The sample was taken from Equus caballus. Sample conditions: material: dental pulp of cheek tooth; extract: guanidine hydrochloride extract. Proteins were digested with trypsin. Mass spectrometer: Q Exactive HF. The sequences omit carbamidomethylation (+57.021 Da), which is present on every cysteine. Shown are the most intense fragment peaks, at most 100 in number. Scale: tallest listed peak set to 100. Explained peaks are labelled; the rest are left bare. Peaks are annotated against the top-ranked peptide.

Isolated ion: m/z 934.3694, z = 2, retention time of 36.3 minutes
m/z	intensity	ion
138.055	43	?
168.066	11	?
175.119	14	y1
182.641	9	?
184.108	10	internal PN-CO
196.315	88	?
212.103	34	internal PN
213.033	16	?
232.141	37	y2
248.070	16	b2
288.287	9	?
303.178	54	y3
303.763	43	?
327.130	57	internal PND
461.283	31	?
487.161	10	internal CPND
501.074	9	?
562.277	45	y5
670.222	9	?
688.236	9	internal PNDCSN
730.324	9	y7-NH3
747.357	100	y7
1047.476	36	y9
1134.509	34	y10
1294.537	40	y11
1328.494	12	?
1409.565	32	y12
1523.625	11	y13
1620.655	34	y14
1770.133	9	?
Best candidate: SCPNDCSNWGQCVAGR
Conf.: almost certain
Modified residues: only the fixed ones
Molecular formula: C72H110N26O27S3
Calculated mass: 1866.7196 Da
Protein match: Tenascin (TNC, A0A3Q2HD92)
Species: Equus caballus
Observed mass: 1866.724 Da
Residues the ladder does not order: S1-C2, N8-W9, G10-Q11, C12-V13